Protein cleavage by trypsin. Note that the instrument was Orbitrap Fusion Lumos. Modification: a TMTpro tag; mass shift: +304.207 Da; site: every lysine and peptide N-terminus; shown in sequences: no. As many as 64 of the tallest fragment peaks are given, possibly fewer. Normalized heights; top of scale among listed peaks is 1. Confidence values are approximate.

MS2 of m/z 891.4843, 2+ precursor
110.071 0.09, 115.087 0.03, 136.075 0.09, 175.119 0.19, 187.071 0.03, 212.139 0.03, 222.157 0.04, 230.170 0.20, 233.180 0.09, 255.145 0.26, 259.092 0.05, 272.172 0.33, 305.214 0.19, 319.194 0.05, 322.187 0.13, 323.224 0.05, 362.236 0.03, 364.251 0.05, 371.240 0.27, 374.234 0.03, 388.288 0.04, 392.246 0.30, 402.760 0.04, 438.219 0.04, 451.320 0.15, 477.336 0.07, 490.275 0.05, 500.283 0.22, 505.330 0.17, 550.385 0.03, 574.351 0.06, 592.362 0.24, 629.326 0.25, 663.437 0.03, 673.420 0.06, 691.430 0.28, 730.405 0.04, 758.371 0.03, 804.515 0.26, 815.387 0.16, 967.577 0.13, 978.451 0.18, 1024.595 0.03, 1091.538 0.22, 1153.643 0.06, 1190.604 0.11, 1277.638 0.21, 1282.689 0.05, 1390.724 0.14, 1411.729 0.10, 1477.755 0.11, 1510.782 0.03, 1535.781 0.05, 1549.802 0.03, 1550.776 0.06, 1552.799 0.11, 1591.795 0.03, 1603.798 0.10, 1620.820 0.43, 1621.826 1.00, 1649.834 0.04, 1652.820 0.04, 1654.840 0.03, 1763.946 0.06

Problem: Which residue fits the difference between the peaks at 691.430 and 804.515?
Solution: Difference 113.085, in line with leucine or isoleucine (L/I) (residue mass 113.084).

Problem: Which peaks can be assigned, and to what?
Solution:
136.075	imm Y
175.119	y(1)
187.071	internal-GE
255.145	y(2)-NH3
259.092	internal-EE
272.172	y(2)
305.214	intact tag
364.251	a(1)
371.240	y(3)
392.246	b(1)
477.336	a(2)
500.283	y(4)
505.330	b(2)
574.351	b(3)-H2O
592.362	b(3)
629.326	y(5)
663.437	a(4)
673.420	b(4)-H2O
691.430	b(4)
758.371	y(6)
804.515	b(5)
815.387	y(7)
967.577	b(6)
978.451	y(8)
1024.595	b(7)
1091.538	y(9)
1153.643	b(8)
1190.604	y(10)
1277.638	y(11)
1282.689	b(9)
1390.724	y(12)
1411.729	b(10)

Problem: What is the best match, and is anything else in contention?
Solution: SISVLYGEEEVPR - firm